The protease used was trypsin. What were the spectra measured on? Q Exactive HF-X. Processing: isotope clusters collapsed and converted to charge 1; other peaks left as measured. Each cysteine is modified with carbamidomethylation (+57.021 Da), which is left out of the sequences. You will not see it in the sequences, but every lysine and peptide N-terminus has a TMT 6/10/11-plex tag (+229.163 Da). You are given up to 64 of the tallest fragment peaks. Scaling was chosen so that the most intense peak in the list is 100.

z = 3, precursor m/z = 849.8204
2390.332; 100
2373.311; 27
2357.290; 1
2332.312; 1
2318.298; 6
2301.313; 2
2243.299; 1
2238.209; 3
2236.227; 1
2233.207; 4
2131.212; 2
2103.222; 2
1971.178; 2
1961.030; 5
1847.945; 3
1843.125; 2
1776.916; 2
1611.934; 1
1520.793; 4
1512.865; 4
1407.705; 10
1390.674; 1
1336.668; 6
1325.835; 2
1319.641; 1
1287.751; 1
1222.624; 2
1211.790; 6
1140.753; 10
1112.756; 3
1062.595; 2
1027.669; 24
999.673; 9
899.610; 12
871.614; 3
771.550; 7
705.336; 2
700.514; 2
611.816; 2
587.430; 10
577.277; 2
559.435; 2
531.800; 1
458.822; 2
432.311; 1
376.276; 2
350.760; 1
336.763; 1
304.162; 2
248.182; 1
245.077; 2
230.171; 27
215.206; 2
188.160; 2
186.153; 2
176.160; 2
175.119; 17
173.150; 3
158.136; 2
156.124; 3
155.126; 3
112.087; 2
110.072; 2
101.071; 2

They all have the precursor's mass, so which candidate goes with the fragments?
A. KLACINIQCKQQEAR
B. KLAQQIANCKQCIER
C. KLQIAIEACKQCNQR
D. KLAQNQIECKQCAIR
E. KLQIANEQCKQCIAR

B

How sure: 99%
Peak annotations:
imm Q	101.07
imm R-NH3	112.09
y1+	175.12
tag ion	230.17
y2+	304.16
b2++	350.76
y6++	531.80
a1+	559.44
y4+	577.28
b1+	587.43
y7++	611.82
b2+	700.51
y5+	705.34
b3+	771.55
a4+	871.61
b4+	899.61
a5+	999.67
b5+	1027.67
y6+	1062.60
a6+	1112.76
b6+	1140.75
b7+	1211.79
y7+	1222.62
y8-NH3+	1319.64
b8+	1325.84
y8+	1336.67
y9-NH3+	1390.67
y9+	1407.71
y10+	1520.79
y12+	1776.92
b10+	1843.13
y13+	1847.95
y14+	1961.03
b11+	1971.18
a12+	2103.22
b12+	2131.21